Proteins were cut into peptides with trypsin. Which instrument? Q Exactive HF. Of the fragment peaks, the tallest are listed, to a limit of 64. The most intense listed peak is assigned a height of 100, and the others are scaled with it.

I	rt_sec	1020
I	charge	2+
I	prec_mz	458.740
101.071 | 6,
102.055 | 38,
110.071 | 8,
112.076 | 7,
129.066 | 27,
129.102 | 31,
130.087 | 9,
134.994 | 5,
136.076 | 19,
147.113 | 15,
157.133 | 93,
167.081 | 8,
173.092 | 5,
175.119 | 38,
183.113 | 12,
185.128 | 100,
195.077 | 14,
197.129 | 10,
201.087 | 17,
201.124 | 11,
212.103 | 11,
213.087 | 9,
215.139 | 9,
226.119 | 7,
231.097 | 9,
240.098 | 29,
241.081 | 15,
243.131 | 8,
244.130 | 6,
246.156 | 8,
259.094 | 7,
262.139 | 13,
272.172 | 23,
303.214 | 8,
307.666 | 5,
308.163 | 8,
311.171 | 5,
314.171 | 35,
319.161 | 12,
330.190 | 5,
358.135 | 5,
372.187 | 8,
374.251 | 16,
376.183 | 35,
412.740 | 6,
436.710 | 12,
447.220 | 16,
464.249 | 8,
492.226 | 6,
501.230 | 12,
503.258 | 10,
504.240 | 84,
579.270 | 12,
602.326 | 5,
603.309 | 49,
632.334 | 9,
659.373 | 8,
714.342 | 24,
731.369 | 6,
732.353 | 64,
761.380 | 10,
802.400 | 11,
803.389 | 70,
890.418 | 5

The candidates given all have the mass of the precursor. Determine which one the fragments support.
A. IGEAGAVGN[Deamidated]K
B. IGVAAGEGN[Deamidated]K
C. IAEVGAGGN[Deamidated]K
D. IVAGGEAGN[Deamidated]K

Choice C (IAEVGAGGN[Deamidated]K). Matched b and y ions by option: 4 for A, 4 for B, 11 for C and 4 for D.

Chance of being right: 99%
Labelled peaks:
- 101.071: internal-GA-CO
- 102.055: imm(E)
- 129.066: internal-GA
- 129.102: y1-H2O
- 130.087: y1-NH3
- 147.113: y1
- 157.133: a2
- 173.092: internal-AE-CO
- 185.128: b2
- 201.087: internal-AE
- 244.130: y2-H2O
- 262.139: y2
- 314.171: b3
- 319.161: y3
- 376.183: y4
- 447.220: y5
- 504.240: y6
- 603.309: y7
- 714.342: y8-H2O
- 732.353: y8
- 803.389: y9